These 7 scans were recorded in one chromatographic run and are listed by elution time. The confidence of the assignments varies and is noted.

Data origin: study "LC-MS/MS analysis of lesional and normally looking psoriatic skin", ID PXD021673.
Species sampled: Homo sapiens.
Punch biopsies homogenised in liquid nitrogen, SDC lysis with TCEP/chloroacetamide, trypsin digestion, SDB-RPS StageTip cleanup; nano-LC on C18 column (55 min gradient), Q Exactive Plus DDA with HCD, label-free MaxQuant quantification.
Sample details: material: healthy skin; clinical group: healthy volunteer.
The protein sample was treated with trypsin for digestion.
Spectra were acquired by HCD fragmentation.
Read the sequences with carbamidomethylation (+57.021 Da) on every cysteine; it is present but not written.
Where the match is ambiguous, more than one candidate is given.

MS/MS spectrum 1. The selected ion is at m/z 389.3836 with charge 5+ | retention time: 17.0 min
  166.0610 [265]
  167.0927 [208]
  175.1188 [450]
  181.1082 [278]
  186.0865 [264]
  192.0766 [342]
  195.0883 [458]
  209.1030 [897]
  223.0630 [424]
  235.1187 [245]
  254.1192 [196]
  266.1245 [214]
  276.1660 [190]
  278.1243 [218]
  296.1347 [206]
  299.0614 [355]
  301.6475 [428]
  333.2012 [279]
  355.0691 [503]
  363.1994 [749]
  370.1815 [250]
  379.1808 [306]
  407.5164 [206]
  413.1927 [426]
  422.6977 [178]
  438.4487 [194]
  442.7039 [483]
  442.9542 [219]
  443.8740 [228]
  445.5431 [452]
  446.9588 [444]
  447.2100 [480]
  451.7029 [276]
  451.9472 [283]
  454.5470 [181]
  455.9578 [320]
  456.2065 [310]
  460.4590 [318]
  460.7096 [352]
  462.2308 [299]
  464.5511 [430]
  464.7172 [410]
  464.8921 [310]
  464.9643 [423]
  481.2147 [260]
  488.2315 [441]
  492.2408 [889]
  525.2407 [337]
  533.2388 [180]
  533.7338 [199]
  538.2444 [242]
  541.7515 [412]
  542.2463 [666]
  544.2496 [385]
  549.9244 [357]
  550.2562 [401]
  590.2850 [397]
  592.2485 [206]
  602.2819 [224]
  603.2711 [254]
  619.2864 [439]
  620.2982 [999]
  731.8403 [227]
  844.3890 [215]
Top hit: SAHGQAGPHQQSHQESTR
Confidence: 99%
Share of listed intensity explained: 54%
Bonds covered: 12 of 17
Fragment ions: {"620.2982": "y5", "209.1030": "AH internal", "492.2408": "y4", "363.1994": "y3", "542.2463": "y9-NH3^2+", "195.0883": "HG internal", "445.5431": "y11^3+", "175.1188": "y1", "488.2315": "y13^3+", "619.2864": "y10^2+", "464.5511": "y12^3+", "301.6475": "y5-H2O^2+", "413.1927": "y10^3+", "550.2562": "b11^2+", "549.9244": "y15^3+", "379.1808": "y6^2+", "181.1082": "AH-CO internal", "186.0865": "GQ internal", "481.2147": "b5", "603.2711": "y5-NH3", "235.1187": "PH internal", "731.8403": "y13^2+", "602.2819": "y5-H2O", "278.1243": "b3-H2O", "844.3890": "y7", "266.1245": "HQ internal", "167.0927": "HG-CO internal", "592.2485": "b7-NH3", "296.1347": "b3", "276.1660": "y2", "422.6977": "y7^2+"}

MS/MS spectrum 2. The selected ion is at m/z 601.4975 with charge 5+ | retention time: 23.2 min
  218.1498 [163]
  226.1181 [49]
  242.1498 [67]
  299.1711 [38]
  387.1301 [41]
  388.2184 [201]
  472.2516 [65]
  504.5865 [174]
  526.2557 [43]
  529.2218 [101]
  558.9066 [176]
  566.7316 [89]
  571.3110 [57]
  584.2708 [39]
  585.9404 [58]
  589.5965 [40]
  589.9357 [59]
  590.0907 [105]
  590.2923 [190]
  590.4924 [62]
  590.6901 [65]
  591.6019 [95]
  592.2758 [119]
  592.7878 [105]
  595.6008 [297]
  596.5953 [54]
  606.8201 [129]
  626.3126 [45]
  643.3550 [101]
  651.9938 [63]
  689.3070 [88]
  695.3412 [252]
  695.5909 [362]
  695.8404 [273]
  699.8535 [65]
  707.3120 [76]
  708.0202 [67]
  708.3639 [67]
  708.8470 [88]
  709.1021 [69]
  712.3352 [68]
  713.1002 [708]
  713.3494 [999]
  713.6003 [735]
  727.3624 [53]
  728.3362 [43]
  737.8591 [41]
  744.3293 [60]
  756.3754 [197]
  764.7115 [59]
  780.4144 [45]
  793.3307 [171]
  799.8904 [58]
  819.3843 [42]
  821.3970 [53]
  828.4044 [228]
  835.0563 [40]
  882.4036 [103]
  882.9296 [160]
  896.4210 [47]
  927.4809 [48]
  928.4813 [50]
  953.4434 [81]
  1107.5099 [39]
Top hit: GPAGERGSP[Oxidation]GPAGP[Oxidation]KGSP[Oxidation]GEAGRP[Oxidation]GEAGLP[Oxidation]GAK
Confidence: 30%
Runners-up: GPAGERGSP[Oxidation]GP[Oxidation]AGPKGSP[Oxidation]GEAGRP[Oxidation]GEAGLP[Oxidation]GAK (5%); anything else (65%)
The fragments leave the site open.
Fragment ions under the best match: {"828.4044": "y18^2+", "388.2184": "y4", "756.3754": "y16^2+", "590.2923": "y32^5+ isotope", "504.5865": "y16^3+", "218.1498": "y2", "606.8201": "y13^2+", "590.0907": "y32^5+", "882.4036": "b10", "712.3352": "b8", "708.0202": "y23^3+", "242.1498": "AGL internal", "590.6901": "y32^5+ 3rd isotope", "699.8535": "y15^2+", "651.9938": "y21^3+", "590.4924": "y32^5+ 2nd isotope", "764.7115": "y25^3+", "799.8904": "y17^2+", "928.4813": "y10", "226.1181": "b3", "896.4210": "b20^2+", "819.3843": "y18-H2O^2+", "737.8591": "b17-H2O^2+", "835.0563": "b28^3+", "1107.5099": "b13", "299.1711": "GP[Oxidation]K internal"}

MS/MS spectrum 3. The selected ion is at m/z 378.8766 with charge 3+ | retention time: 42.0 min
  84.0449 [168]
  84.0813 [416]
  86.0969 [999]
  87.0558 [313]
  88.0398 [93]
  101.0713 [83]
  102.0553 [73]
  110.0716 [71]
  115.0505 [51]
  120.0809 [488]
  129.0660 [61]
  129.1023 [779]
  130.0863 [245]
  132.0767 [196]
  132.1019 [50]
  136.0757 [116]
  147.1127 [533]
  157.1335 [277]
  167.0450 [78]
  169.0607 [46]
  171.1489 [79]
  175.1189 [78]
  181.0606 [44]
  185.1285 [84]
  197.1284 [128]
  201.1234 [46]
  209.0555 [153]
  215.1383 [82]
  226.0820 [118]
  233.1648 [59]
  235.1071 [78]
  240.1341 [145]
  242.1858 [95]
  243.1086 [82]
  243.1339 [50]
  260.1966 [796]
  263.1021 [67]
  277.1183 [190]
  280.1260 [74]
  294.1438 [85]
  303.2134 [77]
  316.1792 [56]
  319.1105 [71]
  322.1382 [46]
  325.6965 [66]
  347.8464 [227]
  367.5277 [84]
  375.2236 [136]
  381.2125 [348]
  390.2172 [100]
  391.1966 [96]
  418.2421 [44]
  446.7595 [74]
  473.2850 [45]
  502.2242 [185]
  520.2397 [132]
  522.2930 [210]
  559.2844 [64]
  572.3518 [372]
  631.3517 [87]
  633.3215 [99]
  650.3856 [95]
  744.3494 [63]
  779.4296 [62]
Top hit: NQLEKFDIK
Confidence: 99%
Share of listed intensity explained: 65%
Bonds covered: 7 of 8
Fragment ions: {"86.0969": "immonium L/I", "260.1966": "y2", "129.1023": "y1-H2O", "147.1127": "y1", "120.0809": "immonium F", "84.0813": "immonium K-NH3", "381.2125": "y6-H2O^2+", "87.0558": "a1", "130.0863": "y1-NH3", "522.2930": "y4", "84.0449": "immonium E-H2O", "375.2236": "y3", "520.2397": "EKFD internal", "226.0820": "b2-NH3", "390.2172": "y6^2+", "391.1966": "KFD internal", "242.1858": "y2-H2O", "650.3856": "y5", "88.0398": "immonium D", "101.0713": "immonium Q", "215.1383": "LE-CO internal", "243.1086": "b2", "235.1071": "FD-CO internal", "446.7595": "y7^2+", "102.0553": "immonium E", "263.1021": "FD internal", "325.6965": "y5^2+", "779.4296": "y6", "243.1339": "LE internal"}

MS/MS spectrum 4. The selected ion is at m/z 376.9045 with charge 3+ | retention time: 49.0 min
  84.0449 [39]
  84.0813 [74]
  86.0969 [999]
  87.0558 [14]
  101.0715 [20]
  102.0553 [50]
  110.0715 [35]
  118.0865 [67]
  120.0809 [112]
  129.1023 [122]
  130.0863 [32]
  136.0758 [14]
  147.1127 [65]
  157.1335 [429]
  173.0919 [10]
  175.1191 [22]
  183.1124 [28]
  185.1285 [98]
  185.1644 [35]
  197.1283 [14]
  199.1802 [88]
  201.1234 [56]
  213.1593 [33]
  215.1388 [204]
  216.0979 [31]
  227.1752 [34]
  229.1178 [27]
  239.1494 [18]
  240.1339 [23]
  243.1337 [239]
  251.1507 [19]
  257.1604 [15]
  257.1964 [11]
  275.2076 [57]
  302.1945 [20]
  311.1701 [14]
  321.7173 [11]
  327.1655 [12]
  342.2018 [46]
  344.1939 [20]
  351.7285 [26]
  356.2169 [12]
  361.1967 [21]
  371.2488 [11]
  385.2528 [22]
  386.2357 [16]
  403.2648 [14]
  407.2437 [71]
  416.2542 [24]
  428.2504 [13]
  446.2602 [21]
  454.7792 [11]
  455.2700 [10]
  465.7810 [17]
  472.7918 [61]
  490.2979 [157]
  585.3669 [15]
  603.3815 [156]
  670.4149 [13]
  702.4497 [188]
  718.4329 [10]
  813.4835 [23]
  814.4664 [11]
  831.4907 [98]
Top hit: ALLEVLSQKK
Confidence: 99%
Share of listed intensity explained: 88%
Bonds covered: 8 of 9
Fragment ions: {"86.0969": "immonium L/I", "157.1335": "a2", "243.1337": "LE internal", "215.1388": "LE-CO internal", "702.4497": "y6", "490.2979": "y4", "603.3815": "y5", "129.1023": "y1-H2O", "185.1285": "b2", "831.4907": "y7", "199.1802": "LL-CO internal", "84.0813": "immonium K-NH3", "407.2437": "y7-H2O^2+", "147.1127": "y1", "472.7918": "y8^2+", "275.2076": "y2", "201.1234": "LS internal", "102.0553": "immonium E", "342.2018": "LEV internal", "84.0449": "immonium E-H2O", "185.1644": "VL-CO internal", "227.1752": "LL internal", "213.1593": "VL internal", "130.0863": "y1-NH3", "216.0979": "SQ internal", "183.1124": "LS-H2O internal", "229.1178": "EV internal", "351.7285": "y6^2+", "416.2542": "y7^2+", "813.4835": "y7-H2O", "385.2528": "y3-H2O", "344.1939": "SQK internal", "302.1945": "y5^2+", "101.0715": "immonium Q", "386.2357": "y3-NH3", "257.1604": "QK internal", "585.3669": "y5-H2O", "403.2648": "y3", "428.2504": "VLSQ internal", "356.2169": "LLE internal", "257.1964": "y2-H2O", "814.4664": "y7-NH3"}

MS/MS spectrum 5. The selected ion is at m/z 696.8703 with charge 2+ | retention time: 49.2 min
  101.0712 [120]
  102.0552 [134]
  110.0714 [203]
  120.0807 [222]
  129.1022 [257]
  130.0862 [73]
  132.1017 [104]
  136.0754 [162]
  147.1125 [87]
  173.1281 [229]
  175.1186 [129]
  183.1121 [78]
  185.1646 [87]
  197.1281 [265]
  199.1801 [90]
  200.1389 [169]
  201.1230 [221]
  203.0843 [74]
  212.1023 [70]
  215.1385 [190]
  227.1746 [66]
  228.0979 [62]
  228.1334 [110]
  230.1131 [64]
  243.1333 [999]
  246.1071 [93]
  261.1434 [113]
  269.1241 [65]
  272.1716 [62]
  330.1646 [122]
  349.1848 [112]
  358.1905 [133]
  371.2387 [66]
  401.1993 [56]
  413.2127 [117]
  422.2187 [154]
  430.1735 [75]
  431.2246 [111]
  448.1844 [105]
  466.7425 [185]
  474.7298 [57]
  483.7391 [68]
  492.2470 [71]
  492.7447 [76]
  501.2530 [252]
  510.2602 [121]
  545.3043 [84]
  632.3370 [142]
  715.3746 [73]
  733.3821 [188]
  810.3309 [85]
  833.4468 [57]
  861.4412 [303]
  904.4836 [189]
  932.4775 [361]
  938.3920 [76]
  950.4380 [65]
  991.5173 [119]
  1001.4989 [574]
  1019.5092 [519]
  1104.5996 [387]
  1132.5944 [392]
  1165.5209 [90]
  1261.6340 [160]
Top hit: RTLSSSTQASLEI
Confidence: 50%
Runners-up: RTLSSSTQASIEI (50%)
These differ only by I and L, which have the same mass.
Fragment ions under the best match: {"243.1333": "y2-H2O", "1001.4989": "b10-H2O", "1019.5092": "b10", "1132.5944": "b11", "1104.5996": "a11", "932.4775": "b9", "861.4412": "b8", "197.1281": "TL-H2O internal", "501.2530": "b10-H2O^2+", "173.1281": "LS-CO internal", "201.1230": "LS internal", "215.1385": "TL internal", "904.4836": "a9", "733.3821": "b7", "466.7425": "b9^2+", "1261.6340": "b12", "422.2187": "b8-H2O^2+", "632.3370": "b6", "102.0552": "immonium E", "358.1905": "b7-H2O^2+", "330.1646": "SLE internal", "510.2602": "b10^2+", "101.0712": "immonium Q", "991.5173": "a10", "261.1434": "y2", "431.2246": "b8^2+", "132.1017": "y1", "545.3043": "b5", "183.1121": "LS-H2O internal", "715.3746": "b7-H2O", "212.1023": "TQ-H2O internal", "371.2387": "b3", "230.1131": "TQ internal", "833.4468": "a8", "401.1993": "ASLE internal"}

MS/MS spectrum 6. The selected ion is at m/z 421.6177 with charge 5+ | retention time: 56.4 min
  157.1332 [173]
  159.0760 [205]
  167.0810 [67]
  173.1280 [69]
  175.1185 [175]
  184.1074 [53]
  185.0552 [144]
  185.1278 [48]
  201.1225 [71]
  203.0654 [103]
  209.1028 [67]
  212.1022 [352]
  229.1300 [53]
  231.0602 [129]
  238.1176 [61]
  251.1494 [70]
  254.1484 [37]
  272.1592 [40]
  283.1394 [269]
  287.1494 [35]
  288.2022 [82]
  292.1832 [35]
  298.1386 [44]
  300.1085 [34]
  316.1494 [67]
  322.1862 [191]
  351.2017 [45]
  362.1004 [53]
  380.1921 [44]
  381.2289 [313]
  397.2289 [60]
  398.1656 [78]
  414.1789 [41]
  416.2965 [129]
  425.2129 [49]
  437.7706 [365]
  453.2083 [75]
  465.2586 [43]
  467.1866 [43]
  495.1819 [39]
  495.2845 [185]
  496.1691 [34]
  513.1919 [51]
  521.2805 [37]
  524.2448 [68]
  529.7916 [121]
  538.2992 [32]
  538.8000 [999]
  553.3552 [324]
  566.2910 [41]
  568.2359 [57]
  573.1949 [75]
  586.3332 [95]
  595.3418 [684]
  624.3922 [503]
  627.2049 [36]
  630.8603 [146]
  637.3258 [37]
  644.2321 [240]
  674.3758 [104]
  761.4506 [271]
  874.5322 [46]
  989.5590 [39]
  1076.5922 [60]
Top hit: DDMPNALSALSDLHAHKLR
Confidence: 99%
Share of listed intensity explained: 87%
Bonds covered: 16 of 18
Fragment ions: {"538.8000": "y9^2+", "595.3418": "y10^2+", "624.3922": "y5", "437.7706": "y7^2+", "212.1022": "PN internal", "553.3552": "y4", "381.2289": "y6^2+", "761.4506": "y6", "283.1394": "PNA internal", "644.2321": "b6", "159.0760": "SA internal", "322.1862": "LHA internal", "495.2845": "y8^2+", "175.1185": "y1", "157.1332": "AL-CO internal", "630.8603": "y11^2+", "416.2965": "y3", "231.0602": "b2", "529.7916": "y9-H2O^2+", "674.3758": "y12^2+", "203.0654": "a2", "586.3332": "y10-H2O^2+", "288.2022": "y2", "573.1949": "b5", "453.2083": "SDLH internal", "201.1225": "LS internal", "251.1494": "LH internal", "173.1280": "LS-CO internal", "209.1028": "HA internal", "316.1494": "LSD internal", "1076.5922": "y9", "397.2289": "y10^3+", "362.1004": "b3", "184.1074": "PN-CO internal", "185.1278": "AL internal", "874.5322": "y7", "298.1386": "LSD-H2O internal", "414.1789": "MPNA internal", "272.1592": "ALS internal", "989.5590": "y8", "254.1484": "ALS-H2O internal", "627.2049": "b6-NH3", "292.1832": "y7^3+"}

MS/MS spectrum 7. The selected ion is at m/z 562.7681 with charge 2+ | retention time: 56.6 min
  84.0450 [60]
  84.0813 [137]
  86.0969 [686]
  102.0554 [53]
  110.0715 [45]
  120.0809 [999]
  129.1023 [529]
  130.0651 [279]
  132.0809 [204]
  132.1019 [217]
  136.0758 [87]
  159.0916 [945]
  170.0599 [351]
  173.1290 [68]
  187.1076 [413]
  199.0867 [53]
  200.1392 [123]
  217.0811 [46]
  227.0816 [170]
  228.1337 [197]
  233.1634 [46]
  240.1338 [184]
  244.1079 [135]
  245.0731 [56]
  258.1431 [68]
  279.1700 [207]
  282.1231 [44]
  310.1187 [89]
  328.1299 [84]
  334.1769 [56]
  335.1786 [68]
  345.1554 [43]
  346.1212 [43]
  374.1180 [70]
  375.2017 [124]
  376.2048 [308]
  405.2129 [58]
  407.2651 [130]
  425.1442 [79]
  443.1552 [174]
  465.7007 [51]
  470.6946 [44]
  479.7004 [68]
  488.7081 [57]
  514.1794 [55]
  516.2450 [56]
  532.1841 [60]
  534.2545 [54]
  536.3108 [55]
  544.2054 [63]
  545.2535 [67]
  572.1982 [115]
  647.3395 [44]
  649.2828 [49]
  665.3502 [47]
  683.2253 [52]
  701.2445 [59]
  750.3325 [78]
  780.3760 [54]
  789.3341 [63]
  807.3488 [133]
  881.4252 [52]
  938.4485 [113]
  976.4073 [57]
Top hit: WGTDEEKFI
Confidence: 99%
Share of listed intensity explained: 50%
Bonds covered: 8 of 8
Fragment ions: {"120.0809": "immonium F", "159.0916": "immonium W", "86.0969": "immonium L/I", "132.1019": "y1", "279.1700": "y2", "240.1338": "EK-H2O internal", "84.0813": "immonium K-NH3", "244.1079": "b2", "407.2651": "y3", "938.4485": "y8", "374.1180": "DEE internal", "258.1431": "EK internal", "84.0450": "immonium E-H2O", "405.2129": "EKF internal", "488.7081": "b8-NH3^2+", "976.4073": "b8-NH3", "536.3108": "y4", "780.3760": "y6", "534.2545": "EEKF internal", "102.0554": "immonium E", "881.4252": "y7", "665.3502": "y5", "217.0811": "TD internal", "647.3395": "y5-H2O", "346.1212": "TDE internal", "345.1554": "b3"}